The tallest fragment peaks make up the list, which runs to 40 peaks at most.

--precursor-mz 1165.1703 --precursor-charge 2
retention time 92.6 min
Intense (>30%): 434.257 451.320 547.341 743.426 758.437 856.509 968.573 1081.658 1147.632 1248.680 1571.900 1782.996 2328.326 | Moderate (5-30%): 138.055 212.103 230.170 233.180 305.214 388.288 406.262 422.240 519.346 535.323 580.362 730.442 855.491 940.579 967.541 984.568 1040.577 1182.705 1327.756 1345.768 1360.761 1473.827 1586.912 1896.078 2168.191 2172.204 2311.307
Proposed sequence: (tmtpro)-ELPNPLLTYQLYEK(tmtpro) (confidence 99%)
PTMs: a TMTpro tag on the N-terminus and a TMTpro tag on K14; Formula: C97[13C]14H175N19[15N]4O30; Theoretical neutral mass: 2328.3226 Da; Mass error: +1.5 ppm; Explained intensity: 80%; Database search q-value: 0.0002; Neutral mass: 2328.326 Da; Residues the ladder does not order: P3-N4
Identified fragments: 547.341 = b2 | 434.257 = b1 | 758.437 = b4 | 1248.680 = y7 | 743.426 = y3 | 1571.900 = y10 | 451.320 = y1 | 968.573 = b6 | 1081.658 = b7 | 856.509 = y4 | 1147.632 = y6 | 1782.996 = y12 | 580.362 = y2 | 984.568 = y5 | 519.346 = a2 | 305.214 = intact tag | 940.579 = a6 | 1182.705 = b8 | 406.262 = a1 | 1473.827 = b10 | 730.442 = a4 | 1896.078 = y13 | 1586.912 = b11 | 422.240 = int(LPNP) | 535.323 = int(PNPLL) | 1345.768 = b9 | 855.491 = b5 | 212.103 = int(PN) | 1327.756 = b9-18 | 967.541 = y5-17

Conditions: Species of origin: Rattus norvegicus. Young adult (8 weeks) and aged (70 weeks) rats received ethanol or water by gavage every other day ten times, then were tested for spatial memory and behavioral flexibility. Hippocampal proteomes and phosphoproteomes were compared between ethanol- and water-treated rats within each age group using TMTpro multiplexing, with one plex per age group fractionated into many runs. The sample: material: hippocampus; time: aged (70 weeks old at start); tmt mix: ethanol gavage and water gavage rats; fraction: 11. The proteins had been digested by trypsin. MS/MS acquired on Q Exactive HF.